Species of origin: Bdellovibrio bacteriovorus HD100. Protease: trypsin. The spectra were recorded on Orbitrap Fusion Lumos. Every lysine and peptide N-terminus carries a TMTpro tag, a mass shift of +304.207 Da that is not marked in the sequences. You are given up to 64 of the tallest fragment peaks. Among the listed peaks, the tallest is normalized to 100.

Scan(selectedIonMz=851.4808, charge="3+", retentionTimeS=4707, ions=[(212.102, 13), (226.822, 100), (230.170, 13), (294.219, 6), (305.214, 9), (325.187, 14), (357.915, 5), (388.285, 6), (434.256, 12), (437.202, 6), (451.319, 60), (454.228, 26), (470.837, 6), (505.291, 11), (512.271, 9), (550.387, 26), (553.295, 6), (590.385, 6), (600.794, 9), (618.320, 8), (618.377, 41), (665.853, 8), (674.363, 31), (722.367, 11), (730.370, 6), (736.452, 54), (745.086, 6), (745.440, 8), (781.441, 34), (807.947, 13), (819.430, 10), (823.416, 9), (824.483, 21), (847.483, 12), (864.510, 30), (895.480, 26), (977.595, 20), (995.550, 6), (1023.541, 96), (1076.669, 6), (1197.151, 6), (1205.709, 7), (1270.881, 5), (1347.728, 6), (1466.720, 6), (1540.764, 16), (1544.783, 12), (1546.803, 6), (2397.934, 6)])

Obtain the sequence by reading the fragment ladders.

A neutral mass of 2551.421 Da follows from the precursor at m/z 851.4808 with charge 3+.

Beginning at water plus a proton (19.018), read the y ions from the C-terminus:
y1 451.319: +432.301 = K(+304.21)
y2 550.387: +99.068 = V
y ion 736.452: +186.065 = a mass that would fit W, or A + D, or E + G
y ion 864.510: +128.058 = Q
y ion 977.595: +113.085 = L/I
y ion 1076.669: +99.074 = V
y ion 1205.709: +129.040 = E
Subtracting the last y ion from MH+: 1346.72 = a stretch of undetermined residues

b series, read from the N-terminus, starting from a proton (1.007):
b1 434.256: +433.249 = E with the terminal +304.21
b2 505.291: +71.035 = A
b3 618.377: +113.086 = L/I
b4 781.441: +163.064 = Y
b5 895.480: +114.039 = N
b6 1023.541: +128.061 = Q
b ion 1347.728: +324.187 = a stretch of undetermined residues

Partial sequence: EALYNQ{324.187}EVLQ{186.065}VK. Read L as L or I.

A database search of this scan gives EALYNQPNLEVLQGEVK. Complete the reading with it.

PNL accounts for the 324.187 gap (calc. 324.180).
GE accounts for the 186.065 gap (calc. 186.064).
Total: 2551.414 Da calculated, 2551.421 Da from the precursor.

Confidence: 0.99
Peak identities: 212.102 is internal-PN | 305.214 is intact tag | 325.187 is internal-PNL | 434.256 is b1 | 451.319 is y1 | 454.228 is internal-PNLE | 505.291 is b2 | 550.387 is y2 | 553.295 is internal-PNLEV | 590.385 is a3 | 618.377 is b3 | 736.452 is y4 | 781.441 is b4 | 847.483 is y5-17 | 864.510 is y5 | 895.480 is b5 | 977.595 is y6 | 995.550 is a6 | 1023.541 is b6 | 1076.669 is y7 | 1205.709 is y8 | 1347.728 is b9